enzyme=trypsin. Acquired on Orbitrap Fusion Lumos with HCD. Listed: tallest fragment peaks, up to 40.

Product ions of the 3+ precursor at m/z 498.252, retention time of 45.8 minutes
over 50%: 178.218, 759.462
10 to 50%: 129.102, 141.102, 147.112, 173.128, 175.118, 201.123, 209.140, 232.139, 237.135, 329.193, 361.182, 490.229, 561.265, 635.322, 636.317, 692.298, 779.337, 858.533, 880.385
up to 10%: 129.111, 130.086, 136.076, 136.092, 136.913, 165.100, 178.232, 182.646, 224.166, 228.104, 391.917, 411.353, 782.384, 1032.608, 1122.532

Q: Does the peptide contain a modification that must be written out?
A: Yes, namely a diglycine remnant of ubiquitin on K5.

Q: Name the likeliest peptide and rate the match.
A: ISGLK[+114.0429]TSMAEGER (firm)

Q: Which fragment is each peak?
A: y8+ (880.385); y7+ (779.337); y5+ (561.265); y4+ (490.229); y1+ (175.118); y3+ (361.182); a2+ (173.128); y6+ (692.298); b2+ (201.123); y9+ (1122.532)

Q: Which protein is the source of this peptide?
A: DNA-directed RNA polymerases I and III subunit RPAC2 (POLR1D, P0DPB6), residues 11 to 23.

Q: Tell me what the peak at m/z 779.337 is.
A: Peak at m/z 779.337, assigned y7+: the last 7 residues (SMAEGER), charge 1+.